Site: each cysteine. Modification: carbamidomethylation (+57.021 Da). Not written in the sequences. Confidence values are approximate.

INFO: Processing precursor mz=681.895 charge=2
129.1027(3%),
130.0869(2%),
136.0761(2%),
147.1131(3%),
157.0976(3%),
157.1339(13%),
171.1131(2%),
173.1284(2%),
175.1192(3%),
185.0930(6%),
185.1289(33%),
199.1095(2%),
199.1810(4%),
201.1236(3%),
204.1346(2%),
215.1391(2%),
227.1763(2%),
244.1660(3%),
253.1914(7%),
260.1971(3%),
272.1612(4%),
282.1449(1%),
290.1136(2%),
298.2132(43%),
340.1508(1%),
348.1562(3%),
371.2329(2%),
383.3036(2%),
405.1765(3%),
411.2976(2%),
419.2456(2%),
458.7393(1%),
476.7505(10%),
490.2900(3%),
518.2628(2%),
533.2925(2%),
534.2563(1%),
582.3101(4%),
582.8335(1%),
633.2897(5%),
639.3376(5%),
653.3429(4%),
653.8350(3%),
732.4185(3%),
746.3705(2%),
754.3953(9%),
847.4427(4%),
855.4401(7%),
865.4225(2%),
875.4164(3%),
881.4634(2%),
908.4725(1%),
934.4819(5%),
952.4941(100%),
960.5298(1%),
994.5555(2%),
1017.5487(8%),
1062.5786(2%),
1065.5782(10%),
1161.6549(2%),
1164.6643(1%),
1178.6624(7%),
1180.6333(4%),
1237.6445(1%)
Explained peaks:
- 136.0761: immonium Y
- 157.1339: a(2)
- 171.1131: PT-28 internal
- 175.1192: y(1)
- 185.1289: b(2)
- 199.1095: PT internal
- 199.1810: IL-28 internal
- 227.1763: IL internal
- 298.2132: b(3)
- 383.3036: a(4)
- 411.2976: b(4)
- 419.2456: y(3)
- 476.7505: y(8)^2
- 533.2925: y(9)^2
- 534.2563: PTTAY internal
- 582.3101: y(4)
- 653.3429: y(5)
- 754.3953: y(6)
- 855.4401: y(7)
- 934.4819: y(8)-18
- 952.4941: y(8)
- 1065.5782: y(9)
- 1178.6624: y(10)
Plausible peptides: {"AILLPTTAYMLR": "confident"}
Mods: none
Share of listed intensity explained: 70%
Organism: Homo sapiens
Neutral mass: 1361.775 Da
Stretches of unproven order: A1-I2, M10-L11

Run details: The sample material stems from Homo sapiens. The technique used to fragment the peptides was HCD.